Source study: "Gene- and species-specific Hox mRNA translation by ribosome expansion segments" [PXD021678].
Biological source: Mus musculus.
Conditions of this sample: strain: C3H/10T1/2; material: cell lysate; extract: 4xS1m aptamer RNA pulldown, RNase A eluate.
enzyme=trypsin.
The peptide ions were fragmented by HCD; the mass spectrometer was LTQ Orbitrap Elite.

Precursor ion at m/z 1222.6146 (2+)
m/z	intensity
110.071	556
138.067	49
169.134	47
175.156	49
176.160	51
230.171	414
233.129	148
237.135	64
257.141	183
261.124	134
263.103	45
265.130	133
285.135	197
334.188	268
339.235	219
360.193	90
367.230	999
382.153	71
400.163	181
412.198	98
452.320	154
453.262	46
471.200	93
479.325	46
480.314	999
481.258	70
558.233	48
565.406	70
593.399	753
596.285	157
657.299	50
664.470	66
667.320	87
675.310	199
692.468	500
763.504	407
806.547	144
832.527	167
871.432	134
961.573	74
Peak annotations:
- 110.07: immonium H
- 230.17: whole tag
- 233.13: internal-PY-CO
- 237.14: internal-VH
- 257.14: internal-HF-CO
- 261.12: internal-PY
- 263.10: internal-FD
- 285.14: internal-HF
- 334.19: internal-PVH
- 339.24: a1
- 360.19: internal-PYV
- 367.23: b1
- 400.16: internal-HFD
- 452.32: a2
- 471.20: internal-HFDA
- 480.31: b2
- 481.26: internal-PVHF
- 565.41: a3
- 593.40: b3
- 596.29: internal-PVHFD
- 657.30: y6-H2O
- 664.47: a4
- 667.32: internal-PVHFDA
- 675.31: y6
- 692.47: b4
- 763.50: b5
- 871.43: y8
Plausible peptides:
* [TMT6plex]-HIIVAC[Trioxidation]EGNPYVPVHFDASV	speculative, 35%